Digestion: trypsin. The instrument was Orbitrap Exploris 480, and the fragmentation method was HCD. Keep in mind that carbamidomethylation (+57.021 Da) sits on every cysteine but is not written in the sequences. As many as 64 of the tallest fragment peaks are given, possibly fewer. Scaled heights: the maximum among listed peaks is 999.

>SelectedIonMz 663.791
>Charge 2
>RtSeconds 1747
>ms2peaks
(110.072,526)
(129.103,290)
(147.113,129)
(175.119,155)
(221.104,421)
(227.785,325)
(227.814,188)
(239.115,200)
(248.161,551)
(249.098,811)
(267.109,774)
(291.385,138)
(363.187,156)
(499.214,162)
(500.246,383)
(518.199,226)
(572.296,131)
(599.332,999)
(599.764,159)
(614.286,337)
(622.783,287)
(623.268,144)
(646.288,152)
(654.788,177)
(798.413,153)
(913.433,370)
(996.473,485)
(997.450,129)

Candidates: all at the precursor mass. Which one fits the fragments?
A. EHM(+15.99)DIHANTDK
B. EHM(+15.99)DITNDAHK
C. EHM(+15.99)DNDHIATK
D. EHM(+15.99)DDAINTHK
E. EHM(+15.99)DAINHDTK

E - EHM(+15.99)DAINHDTK. Matching the b and y ions to the spectrum gives 5 for A, 4 for B, 5 for C, 4 for D and 8 for E.

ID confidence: 99%
Peak annotations: 110.072 imm H | 129.103 y_1-H2O+ | 147.113 y_1+ | 239.115 a_2+ | 248.161 y_2+ | 249.098 b_2-H2O+ | 267.109 b_2+ | 363.187 y_3+ | 500.246 y_4+ | 614.286 y_5+ | 654.788 parent-H2O++ | 798.413 y_7+ | 913.433 y_8+ | 996.473 y_9-CH4SO+